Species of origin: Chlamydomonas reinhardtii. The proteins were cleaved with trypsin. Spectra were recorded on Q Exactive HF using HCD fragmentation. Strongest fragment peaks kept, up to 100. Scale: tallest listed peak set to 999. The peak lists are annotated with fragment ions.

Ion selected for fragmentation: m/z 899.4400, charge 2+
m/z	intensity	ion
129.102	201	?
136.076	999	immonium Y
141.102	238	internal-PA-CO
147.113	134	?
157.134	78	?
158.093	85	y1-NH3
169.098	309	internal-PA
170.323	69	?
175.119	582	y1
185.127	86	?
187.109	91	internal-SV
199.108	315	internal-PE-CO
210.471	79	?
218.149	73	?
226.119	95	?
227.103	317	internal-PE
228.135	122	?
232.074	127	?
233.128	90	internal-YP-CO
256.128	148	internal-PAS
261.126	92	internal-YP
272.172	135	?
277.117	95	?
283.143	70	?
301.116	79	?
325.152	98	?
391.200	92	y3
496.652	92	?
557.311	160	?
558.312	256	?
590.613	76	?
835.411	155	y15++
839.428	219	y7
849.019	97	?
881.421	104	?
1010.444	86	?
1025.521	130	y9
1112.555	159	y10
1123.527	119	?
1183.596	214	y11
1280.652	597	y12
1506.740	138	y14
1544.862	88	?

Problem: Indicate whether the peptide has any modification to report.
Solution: No modification to report.

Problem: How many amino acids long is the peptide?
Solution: Residues: 17.

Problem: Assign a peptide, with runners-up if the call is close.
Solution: {"GAYPEPASSVTFTVSER": "99%"}

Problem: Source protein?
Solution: Bardet-Biedl syndrome 2 protein homolog (CHLRE_06g257250v5, A0A2K3DMF6), residues 474 to 490.

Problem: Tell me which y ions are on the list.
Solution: y1, y3, y7, y9, y10, y11, y12, y14 and y15.

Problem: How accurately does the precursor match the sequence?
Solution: By calculation the m/z is 899.4363, which means an error of +4.1 ppm.

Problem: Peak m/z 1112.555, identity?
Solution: The ion y10 accounts for m/z 1112.555: the last 10 residues (SSVTFTVSER), charge 1+.